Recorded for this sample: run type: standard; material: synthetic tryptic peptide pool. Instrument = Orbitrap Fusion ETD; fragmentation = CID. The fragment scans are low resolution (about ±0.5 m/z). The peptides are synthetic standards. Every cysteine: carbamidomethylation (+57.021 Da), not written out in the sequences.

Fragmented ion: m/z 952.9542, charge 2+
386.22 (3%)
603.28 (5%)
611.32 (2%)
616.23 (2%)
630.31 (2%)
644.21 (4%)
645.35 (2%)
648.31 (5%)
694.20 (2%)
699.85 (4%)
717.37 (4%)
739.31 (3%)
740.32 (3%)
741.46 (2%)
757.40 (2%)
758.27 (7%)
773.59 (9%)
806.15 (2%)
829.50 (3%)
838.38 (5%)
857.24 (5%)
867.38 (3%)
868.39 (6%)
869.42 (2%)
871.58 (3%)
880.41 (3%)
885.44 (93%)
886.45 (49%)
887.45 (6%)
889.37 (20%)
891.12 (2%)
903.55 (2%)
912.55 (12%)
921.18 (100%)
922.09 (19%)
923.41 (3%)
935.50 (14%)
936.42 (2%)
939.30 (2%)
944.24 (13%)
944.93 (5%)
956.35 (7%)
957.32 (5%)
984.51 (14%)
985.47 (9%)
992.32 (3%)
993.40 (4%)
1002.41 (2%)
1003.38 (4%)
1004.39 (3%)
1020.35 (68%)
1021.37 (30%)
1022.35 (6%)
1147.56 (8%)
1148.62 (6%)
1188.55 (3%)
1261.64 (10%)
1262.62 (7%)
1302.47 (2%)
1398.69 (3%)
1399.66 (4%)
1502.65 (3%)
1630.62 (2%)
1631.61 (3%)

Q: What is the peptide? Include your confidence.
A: MVEM[Oxidation]HNYVPANSLQQK
Estimated confidence: almost certain
Alternative assignments: -

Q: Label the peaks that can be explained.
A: y3-NH3+ at 386.22; y5+ at 603.28; a5+ at 616.23; b5+ at 644.21; b5+ isotope at 645.35; y12++ at 699.85; y6+ at 717.37; b6+ at 758.27; y13++ at 773.59; y8-H2O+ at 867.38; y8-NH3+ at 868.39; y8-NH3+ isotope at 869.42; y8+ at 885.44; y8+ isotope at 886.45; b7+ at 921.18; b7+ isotope at 922.09; p-H2O++ at 944.24; y9+ at 984.51; y9+ isotope at 985.47; b8-H2O+ at 1002.41; b8-NH3+ at 1003.38; b8-NH3+ isotope at 1004.39; b8+ at 1020.35; b8+ isotope at 1021.37; y10+ at 1147.56; y10+ isotope at 1148.62; b10+ at 1188.55; y11+ at 1261.64; y11+ isotope at 1262.62; b11+ at 1302.47; y12+ at 1398.69; b13+ at 1502.65; b14+ at 1630.62

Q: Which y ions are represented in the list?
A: y5, y6, y8, y9, y10, y11, y12 and y13.

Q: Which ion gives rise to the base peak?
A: m/z 921.18 is labelled b7+, which refers to the first 7 residues (MVEMHNY), charge 1+.

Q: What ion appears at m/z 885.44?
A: The signal at m/z 885.44 corresponds to y8+, namely the last 8 residues (PANSLQQK), charge 1+.